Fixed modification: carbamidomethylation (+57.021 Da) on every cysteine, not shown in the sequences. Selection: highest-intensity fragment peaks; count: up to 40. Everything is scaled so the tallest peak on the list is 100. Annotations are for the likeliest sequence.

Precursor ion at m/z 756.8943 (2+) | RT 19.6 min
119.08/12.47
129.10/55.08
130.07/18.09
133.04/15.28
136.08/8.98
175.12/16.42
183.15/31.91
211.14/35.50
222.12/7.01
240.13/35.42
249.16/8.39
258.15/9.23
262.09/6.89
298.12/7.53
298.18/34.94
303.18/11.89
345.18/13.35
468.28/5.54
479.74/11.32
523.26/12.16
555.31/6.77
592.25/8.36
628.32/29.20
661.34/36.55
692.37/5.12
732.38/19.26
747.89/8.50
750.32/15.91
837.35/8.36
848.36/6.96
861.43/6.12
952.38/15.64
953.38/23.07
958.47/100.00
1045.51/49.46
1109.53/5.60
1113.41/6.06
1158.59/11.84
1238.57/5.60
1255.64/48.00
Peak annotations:
175.12 → y1
183.15 → int. PL-CO
211.14 → int. PL
240.13 → b2-H2O
258.15 → b2
298.18 → int. PLS
468.28 → b4
479.74 → y9^2
523.26 → y10^2
555.31 → b5
628.32 → y12^2
661.34 → y6
692.37 → y13^2
732.38 → y7
747.89 → parent-H2O^2
958.47 → y9
1045.51 → y10
1158.59 → y11
1255.64 → y12
Proposed sequence: EKPLSPEAPGFQGR
Certainty: almost certain, 99%
Competing matches: n/a
Molecular formula: C67H105N19O21 | Monoisotopic mass: 1511.7732 Da | Precursor error: +0.5 ppm | Bond coverage: 8 of 13 | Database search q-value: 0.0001 | From protein: Tetratricopeptide repeat protein (MXAN_4870, Q1D2U5) | Position in protein: 396-409 | Organism: Myxococcus xanthus | Neutral mass: 1511.774 Da | Residues whose order the peaks leave open: P6-E7, P9-G13

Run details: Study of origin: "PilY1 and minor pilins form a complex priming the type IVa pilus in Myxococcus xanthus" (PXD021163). Source species: Myxococcus xanthus DK 1622. The sample: strain: DK1622 derivative. The proteins underwent trypsin digestion. The instrument used was Q Exactive.